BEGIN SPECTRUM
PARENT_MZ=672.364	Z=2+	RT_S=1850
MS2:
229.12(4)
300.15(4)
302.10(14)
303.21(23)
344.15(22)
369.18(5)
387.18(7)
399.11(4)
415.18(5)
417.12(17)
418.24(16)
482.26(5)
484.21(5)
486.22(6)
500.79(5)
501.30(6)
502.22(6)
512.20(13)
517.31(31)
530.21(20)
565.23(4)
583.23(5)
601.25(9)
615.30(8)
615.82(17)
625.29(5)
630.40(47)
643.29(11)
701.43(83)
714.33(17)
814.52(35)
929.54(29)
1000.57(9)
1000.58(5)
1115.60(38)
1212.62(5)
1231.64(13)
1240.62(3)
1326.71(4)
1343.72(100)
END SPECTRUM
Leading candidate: LDDADLAIVDKR
Probability correct: 99%
Modifications: none
Bond coverage: 10 of 11
Protein match: Ribose-phosphate pyrophosphokinase (prs, B8GZV1)
Position in protein: 182-193
Precursor neutral mass: 1342.713 Da
Residues whose order the peaks leave open: K11-R12
Peak labels: 303.21 -> y2, 418.24 -> y3, 517.31 -> y4, 630.40 -> y5, 701.43 -> y6, 814.52 -> y7, 929.54 -> y8, 1000.58 -> y9, 500.79 -> y9++, 1115.60 -> y10, 615.82 -> y11++, 229.12 -> b2, 344.15 -> b3, 415.18 -> b4, 530.21 -> b5, 643.29 -> b6, 714.33 -> b7, 1212.62 -> y11-H2O, 512.20 -> b5-H2O, 625.29 -> b6-H2O, 502.22 -> a5, 615.30 -> a6, 1343.72 -> prec, 300.15 -> internal ADL, 302.10 -> internal DDA, 417.12 -> internal DDAD, 501.30 -> y9++ M+1

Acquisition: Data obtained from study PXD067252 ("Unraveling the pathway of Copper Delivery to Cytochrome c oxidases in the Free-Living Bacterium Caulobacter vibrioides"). This one is from Caulobacter vibrioides NA1000. Conditions of this sample: strain: NA1000; material: whole cells. Protein digestion was performed with trypsin. Mass spectrometer: timsTOF Pro.